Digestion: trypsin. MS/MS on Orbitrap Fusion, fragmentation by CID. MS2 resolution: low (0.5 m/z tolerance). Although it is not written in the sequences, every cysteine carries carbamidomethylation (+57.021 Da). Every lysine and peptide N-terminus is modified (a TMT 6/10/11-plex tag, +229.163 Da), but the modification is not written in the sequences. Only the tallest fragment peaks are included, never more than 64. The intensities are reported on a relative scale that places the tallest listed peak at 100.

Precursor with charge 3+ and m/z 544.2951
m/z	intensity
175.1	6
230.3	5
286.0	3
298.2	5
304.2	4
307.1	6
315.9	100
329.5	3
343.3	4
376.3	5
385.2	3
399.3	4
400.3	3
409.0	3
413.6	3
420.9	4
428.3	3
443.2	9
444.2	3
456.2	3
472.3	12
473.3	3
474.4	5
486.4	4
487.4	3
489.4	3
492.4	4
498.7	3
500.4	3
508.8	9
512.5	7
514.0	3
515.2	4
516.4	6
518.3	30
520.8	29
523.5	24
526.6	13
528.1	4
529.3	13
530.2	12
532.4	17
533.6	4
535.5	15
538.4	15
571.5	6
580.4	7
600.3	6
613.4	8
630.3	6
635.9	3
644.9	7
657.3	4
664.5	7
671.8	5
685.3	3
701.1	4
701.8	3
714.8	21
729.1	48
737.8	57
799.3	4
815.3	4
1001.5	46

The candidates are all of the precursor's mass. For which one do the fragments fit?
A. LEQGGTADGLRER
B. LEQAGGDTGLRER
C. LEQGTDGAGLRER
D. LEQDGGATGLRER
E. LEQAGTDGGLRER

A; LEQGGTADGLRER.

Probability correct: 99%
Marked peaks:
175.1  y1
304.2  y2
630.3  y5
315.9  y5++
516.4  y10++
580.4  y11++
644.9  y12++
343.3  b1
472.3  b2
600.3  b3
657.3  b4
1001.5  b8
664.5  b11++
729.1  b12++
443.2  y3-NH3
613.4  y5-NH3
520.8  b9-H2O++
538.4  prec-H2O+++
473.3  b2 isotope